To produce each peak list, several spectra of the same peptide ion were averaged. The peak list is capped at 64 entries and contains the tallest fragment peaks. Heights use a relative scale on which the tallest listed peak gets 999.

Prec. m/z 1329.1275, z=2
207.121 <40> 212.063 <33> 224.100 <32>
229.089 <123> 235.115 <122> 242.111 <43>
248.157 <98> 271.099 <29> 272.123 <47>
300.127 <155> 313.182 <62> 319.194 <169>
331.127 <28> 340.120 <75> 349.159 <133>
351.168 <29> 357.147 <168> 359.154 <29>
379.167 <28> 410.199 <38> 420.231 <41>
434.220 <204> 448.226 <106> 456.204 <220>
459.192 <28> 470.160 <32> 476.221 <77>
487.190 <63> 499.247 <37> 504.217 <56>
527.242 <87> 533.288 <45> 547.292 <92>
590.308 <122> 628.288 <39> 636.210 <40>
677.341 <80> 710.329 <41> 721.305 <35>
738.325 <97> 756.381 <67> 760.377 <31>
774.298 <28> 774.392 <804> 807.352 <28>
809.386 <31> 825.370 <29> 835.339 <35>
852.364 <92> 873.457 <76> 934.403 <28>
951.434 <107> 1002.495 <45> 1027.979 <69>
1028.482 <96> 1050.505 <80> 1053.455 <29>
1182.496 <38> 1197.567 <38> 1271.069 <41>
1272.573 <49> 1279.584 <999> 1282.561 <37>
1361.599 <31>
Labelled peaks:
* 533.288 = y5+
* 873.457 = y9+
* 229.089 = b2+
* 300.127 = b3+
* 357.147 = b4+
* 504.217 = b5+
* 738.325 = b7+
* 852.364 = b8+
* 951.434 = b9+
* 1050.505 = b10+
* 1197.567 = b11+
* 212.063 = b2-NH3+
* 340.120 = b4-NH3+
* 487.190 = b5-NH3+
* 835.339 = b8-NH3+
* 934.403 = b9-NH3+
* 476.221 = a5+
* 710.329 = a7+
* 224.100 = internal-PSG-H2O
* 242.111 = internal-PSG
* 272.123 = internal-GVD
* 313.182 = internal-NVV
* 349.159 = internal-PHN
* 351.168 = internal-HNV
* 359.154 = internal-SGVD
* 448.226 = internal-PHNV
* 456.204 = internal-PSGVD
* 527.242 = internal-PSGVDA
* 547.292 = internal-PHNVV
Rank 1: NNAGFPHNVVFDEDEVPSGVDASKI
Estimated confidence: 98%
Other possibilities: none
PTMs: none | Chemical formula: C116H173N31O41 | Theoretical neutral mass: 2656.2405 Da | Share of listed intensity explained: 38%

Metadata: The sample under study is from Zea mays. MS/MS fragmentation: CID.